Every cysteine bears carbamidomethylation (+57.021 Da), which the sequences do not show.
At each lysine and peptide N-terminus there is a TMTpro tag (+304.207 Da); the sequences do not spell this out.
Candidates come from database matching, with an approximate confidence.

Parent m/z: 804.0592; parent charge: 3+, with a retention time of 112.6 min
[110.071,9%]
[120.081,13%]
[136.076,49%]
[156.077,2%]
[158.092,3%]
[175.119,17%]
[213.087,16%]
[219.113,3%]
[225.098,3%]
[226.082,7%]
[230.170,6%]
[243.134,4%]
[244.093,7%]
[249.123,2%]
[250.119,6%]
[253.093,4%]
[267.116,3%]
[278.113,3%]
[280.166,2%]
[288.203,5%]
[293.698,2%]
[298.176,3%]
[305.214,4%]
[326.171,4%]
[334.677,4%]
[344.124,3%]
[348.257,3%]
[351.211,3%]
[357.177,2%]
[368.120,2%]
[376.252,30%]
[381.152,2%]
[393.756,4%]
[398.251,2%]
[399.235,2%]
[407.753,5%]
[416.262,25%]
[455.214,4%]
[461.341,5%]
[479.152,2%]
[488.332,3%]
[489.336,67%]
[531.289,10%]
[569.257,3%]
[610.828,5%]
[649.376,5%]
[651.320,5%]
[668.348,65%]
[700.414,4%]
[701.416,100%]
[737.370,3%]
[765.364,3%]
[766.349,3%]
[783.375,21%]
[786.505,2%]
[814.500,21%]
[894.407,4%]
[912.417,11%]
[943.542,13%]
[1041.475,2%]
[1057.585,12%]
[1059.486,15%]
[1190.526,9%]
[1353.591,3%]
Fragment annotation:
- y1, 175.12
- y2, 288.20
- y3, 416.26
- y4, 531.29
- y5, 668.35
- y5(2+), 334.68
- y6, 783.38
- y7, 912.42
- y8, 1059.49
- y9, 1190.53
- y10, 1353.59
- b1, 376.25
- b2, 489.34
- b4, 701.42
- b5, 814.50
- b6, 943.54
- b7, 1057.59
- y1-17, 158.09
- y3-18, 398.25
- y3-17, 399.24
- y5-17, 651.32
- y6-18, 765.36
- y6-17, 766.35
- y7-18, 894.41
- y8-18, 1041.48
- a1, 348.26
- a2, 461.34
- a5, 786.51
- internal PD, 213.09
- internal N[Deamidated]H-28, 225.10
- internal EN-18, 226.08
- internal IE, 243.13
- internal EN, 244.09
- internal NY-28, 250.12
- internal N[Deamidated]H, 253.09
- internal NY, 278.11
- internal LPD, 326.17
- internal IEN, 357.18
- internal N[Deamidated]HD, 368.12
- internal HDQ, 381.15
- internal PDIE, 455.21
- internal PDIEN, 569.26
- immonium H, 110.07
- immonium F, 120.08
- immonium Y, 136.08
- cleaved tag, 305.21
Ranked matches:
1. ALPDIENYMFEN[Deamidated]HDQLR - 99%
Monoisotopic mass: 2409.1596 Da
Precursor mass error: -1.6 ppm
Matched intensity: 91%
Bonds covered: 15 of 16
Taxon: Homo sapiens
Measured neutral mass: 2409.156 Da

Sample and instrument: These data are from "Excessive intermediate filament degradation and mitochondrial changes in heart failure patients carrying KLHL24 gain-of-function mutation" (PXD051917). The specimen is from Homo sapiens. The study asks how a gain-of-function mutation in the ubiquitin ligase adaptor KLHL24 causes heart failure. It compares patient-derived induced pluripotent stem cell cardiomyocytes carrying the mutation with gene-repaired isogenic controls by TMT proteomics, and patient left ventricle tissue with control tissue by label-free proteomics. The proteins underwent trypsin digestion. Which instrument and fragmentation? Orbitrap Exploris 480 and HCD.